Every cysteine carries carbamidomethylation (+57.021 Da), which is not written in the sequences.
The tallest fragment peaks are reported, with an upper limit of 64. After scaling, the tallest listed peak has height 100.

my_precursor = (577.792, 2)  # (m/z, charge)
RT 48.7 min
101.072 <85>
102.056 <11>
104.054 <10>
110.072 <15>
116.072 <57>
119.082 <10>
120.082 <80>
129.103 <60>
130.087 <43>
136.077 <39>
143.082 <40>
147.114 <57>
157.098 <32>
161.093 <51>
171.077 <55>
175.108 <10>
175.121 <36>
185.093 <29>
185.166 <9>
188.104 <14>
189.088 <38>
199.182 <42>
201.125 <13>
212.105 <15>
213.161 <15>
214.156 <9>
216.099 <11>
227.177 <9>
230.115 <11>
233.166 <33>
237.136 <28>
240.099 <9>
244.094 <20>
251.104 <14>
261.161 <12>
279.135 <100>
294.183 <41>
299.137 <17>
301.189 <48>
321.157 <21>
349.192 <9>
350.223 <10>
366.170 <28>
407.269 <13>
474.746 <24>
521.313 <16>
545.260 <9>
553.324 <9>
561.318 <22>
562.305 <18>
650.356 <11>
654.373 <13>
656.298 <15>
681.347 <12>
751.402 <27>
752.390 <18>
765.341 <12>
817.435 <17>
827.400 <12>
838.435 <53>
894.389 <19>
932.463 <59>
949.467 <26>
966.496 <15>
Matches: {"STQSTENLFK": 0.99}
Mods: none | Formula: C49H79N13O19 | Cleavages seen: 8 of 9 | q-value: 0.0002 | Organism: Candida albicans
Ions assigned:
101.072 <85> immonium Q
102.056 <11> immonium E
104.054 <10> none
110.072 <15> none
116.072 <57> none
119.082 <10> none
120.082 <80> immonium F
129.103 <60> y1-H2O
130.087 <43> y1-NH3
136.077 <39> none
143.082 <40> none
147.114 <57> y1
157.098 <32> none
161.093 <51> a2
171.077 <55> b2-H2O
175.108 <10> none
175.121 <36> none
185.093 <29> none
185.166 <9> none
188.104 <14> none
189.088 <38> b2
199.182 <42> none
201.125 <13> none
212.105 <15> none
213.161 <15> none
214.156 <9> none
216.099 <11> none
227.177 <9> none
230.115 <11> none
233.166 <33> none
237.136 <28> none
240.099 <9> none
244.094 <20> none
251.104 <14> none
261.161 <12> none
279.135 <100> none
294.183 <41> y2
299.137 <17> b3-H2O
301.189 <48> none
321.157 <21> none
349.192 <9> none
350.223 <10> none
366.170 <28> none
407.269 <13> y3
474.746 <24> y8-H2O++
521.313 <16> y4
545.260 <9> none
553.324 <9> none
561.318 <22> none
562.305 <18> none
650.356 <11> y5
654.373 <13> none
656.298 <15> none
681.347 <12> none
751.402 <27> y6
752.390 <18> none
765.341 <12> none
817.435 <17> none
827.400 <12> none
838.435 <53> y7
894.389 <19> none
932.463 <59> none
949.467 <26> y8-NH3
966.496 <15> y8

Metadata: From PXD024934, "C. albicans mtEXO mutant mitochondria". Organism of origin: Candida albicans. The proteins underwent trypsin digestion. Measured on LTQ Orbitrap Elite (HCD).